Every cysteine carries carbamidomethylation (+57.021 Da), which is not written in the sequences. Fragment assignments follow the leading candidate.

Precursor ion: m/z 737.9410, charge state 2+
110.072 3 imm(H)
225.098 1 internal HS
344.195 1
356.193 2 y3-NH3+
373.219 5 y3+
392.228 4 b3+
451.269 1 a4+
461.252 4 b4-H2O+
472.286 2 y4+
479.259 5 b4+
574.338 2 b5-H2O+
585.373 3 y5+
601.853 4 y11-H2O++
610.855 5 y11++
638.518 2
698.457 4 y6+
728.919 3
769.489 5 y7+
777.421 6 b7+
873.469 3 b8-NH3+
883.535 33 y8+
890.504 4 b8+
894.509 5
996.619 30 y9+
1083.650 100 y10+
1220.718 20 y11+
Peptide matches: {"(fo)-ILHSINALLVPTR": "90%"}
Modified residues: formylation on the N-terminus
Monoisotopic mass: 1473.8667 Da
Precursor mass error: +0.5 ppm
Share of listed intensity explained: 95%
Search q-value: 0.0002
Organism: Chlamydomonas reinhardtii
Observed mass: 1473.867 Da
Order not shown by the fragments: I1-L2, P11-R13

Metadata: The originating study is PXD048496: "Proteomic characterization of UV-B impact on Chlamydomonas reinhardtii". The sample analysed here came from Chlamydomonas reinhardtii. Sample details: material: cells, membrane-enriched pellet; treatment: UV-B; time: 16 h; medium: High Salt Medium. The peptides result from digestion with trypsin. Recorded on Q Exactive HF.